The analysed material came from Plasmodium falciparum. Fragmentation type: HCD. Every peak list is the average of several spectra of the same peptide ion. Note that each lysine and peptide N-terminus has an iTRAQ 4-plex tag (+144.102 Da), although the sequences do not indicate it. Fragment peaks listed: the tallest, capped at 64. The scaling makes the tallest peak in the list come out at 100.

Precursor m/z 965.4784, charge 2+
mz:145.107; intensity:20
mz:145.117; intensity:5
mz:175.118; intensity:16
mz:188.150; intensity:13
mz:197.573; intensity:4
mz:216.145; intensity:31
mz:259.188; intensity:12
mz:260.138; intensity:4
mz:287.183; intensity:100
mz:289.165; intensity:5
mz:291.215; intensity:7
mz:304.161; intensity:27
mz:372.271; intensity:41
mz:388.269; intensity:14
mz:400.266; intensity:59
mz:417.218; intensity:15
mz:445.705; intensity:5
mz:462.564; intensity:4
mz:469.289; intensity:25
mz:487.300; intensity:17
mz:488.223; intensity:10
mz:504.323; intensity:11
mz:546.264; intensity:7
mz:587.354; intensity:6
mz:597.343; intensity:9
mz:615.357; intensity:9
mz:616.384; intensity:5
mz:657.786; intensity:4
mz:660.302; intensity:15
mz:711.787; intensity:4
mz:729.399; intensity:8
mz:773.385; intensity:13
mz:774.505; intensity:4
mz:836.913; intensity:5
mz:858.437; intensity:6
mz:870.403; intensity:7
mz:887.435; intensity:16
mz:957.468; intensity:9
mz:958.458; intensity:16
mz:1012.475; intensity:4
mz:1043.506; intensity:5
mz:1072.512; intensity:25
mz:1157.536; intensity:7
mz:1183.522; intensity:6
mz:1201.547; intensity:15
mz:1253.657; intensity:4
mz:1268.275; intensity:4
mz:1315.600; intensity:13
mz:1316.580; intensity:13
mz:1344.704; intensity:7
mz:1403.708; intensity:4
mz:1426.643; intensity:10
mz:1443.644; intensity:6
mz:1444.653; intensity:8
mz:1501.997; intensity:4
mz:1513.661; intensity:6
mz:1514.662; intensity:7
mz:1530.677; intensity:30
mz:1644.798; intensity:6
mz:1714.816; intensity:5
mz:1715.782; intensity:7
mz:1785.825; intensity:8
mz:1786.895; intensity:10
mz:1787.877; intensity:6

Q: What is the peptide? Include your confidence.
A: AAISQNENANINEQNR
Assignment confidence: secure
Next best: none

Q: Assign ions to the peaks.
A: 145.107 is tag ion; 175.118 is y1; 188.150 is a1; 216.145 is b1; 259.188 is a2; 287.183 is b2; 289.165 is y2; 372.271 is a3; 400.266 is b3; 417.218 is y3; 469.289 is b4-H2O; 487.300 is b4; 546.264 is y4; 587.354 is a5; 597.343 is b5-H2O; 615.357 is b5; 660.302 is y5; 729.399 is b6; 773.385 is y6; 858.437 is b7; 870.403 is y7-NH3; 887.435 is y7; 958.458 is y8; 1043.506 is b9; 1072.512 is y9; 1157.536 is b10; 1183.522 is y10-H2O; 1201.547 is y10; 1315.600 is y11; 1426.643 is y12-NH3; 1443.644 is y12; 1444.653 is y12 iso1; 1513.661 is y13-NH3; 1514.662 is y13-NH3 iso1; 1530.677 is y13; 1714.816 is y15

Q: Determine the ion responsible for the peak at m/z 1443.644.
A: m/z 1443.644 corresponds to y12, i.e. the last 12 residues (QNENANINEQNR), charge 1+.

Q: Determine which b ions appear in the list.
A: b1, b2, b3, b4, b5, b6, b7, b9 and b10.

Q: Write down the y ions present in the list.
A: y1, y2, y3, y4, y5, y6, y7, y8, y9, y10, y11, y12, y13 and y15.